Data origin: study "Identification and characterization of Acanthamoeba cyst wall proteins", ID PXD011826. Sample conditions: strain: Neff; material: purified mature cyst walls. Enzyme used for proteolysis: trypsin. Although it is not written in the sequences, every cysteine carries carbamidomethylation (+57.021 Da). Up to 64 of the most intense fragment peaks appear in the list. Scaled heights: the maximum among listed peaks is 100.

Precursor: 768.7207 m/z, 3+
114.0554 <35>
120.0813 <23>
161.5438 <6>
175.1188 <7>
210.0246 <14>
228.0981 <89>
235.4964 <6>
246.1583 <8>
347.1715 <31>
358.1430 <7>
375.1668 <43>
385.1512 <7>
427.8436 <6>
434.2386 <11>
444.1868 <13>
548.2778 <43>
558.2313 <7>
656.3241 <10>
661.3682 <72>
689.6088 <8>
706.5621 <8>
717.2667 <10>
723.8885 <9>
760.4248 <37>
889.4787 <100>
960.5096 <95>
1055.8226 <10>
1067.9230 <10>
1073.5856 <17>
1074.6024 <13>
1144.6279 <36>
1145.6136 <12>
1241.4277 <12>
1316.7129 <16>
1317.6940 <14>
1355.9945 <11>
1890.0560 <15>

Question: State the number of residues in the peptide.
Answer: Residue count: 22.

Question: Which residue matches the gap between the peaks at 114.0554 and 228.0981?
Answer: Here the gap is 114.0427, a match for asparagine (N) with its residue mass of 114.0429.

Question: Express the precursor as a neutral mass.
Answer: It is 2303.140 Da, since (m/z − 1.00728) × 3 gives that value.

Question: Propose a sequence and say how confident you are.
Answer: (ac)-ANFSNPESVTAAIAEVLNSTAR
Probability correct: 0.99

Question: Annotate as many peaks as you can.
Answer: y8 = 889.4787 | y9 = 960.5096 | b2 = 228.0981 | y6 = 661.3682 | y5 = 548.2778 | b3 = 375.1668 | y7 = 760.4248 | y11 = 1144.6279 | b1 = 114.0554 | a3 = 347.1715 | imm(F) = 120.0813 | y10 = 1073.5856 | y13 = 1316.7129 | b4-18 = 444.1868 | y4 = 434.2386 | y2 = 246.1583 | y1 = 175.1188 | b5-18 = 558.2313 | b3-17 = 358.1430

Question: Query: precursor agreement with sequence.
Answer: With a calculated m/z of 768.7204, the error comes to +0.4 ppm.

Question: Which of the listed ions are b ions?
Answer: b1, b2 and b3.

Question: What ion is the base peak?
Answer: Ion y8 is the peak at m/z 889.4787: the last 8 residues (EVLNSTAR), charge 1+.